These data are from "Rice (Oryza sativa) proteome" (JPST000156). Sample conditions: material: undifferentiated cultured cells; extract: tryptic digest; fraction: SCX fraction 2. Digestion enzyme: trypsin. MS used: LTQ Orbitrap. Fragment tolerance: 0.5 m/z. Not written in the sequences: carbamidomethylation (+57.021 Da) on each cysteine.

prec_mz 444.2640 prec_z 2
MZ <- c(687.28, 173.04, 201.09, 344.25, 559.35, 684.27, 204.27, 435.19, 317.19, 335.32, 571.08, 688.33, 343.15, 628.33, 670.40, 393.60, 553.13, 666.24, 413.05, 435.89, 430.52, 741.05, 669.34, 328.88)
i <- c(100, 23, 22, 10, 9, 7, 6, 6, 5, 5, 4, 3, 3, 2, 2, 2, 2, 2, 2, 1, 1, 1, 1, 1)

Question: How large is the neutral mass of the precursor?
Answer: Mass (neutral) 886.513 Da, computed as (m/z − 1.00728) × 2.

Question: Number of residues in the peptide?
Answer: 8 residues in total.

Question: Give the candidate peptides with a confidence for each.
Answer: TVQEIIGK
How sure: very high

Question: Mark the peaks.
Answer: 173.04 a2; 201.09 b2; 204.27 y2; 317.19 y3; 335.32 y6-H2O++; 344.25 y6++; 435.19 p-H2O++; 559.35 y5; 571.08 b5; 670.40 y6-NH3; 684.27 b6; 687.28 y6; 688.33 y6 isotope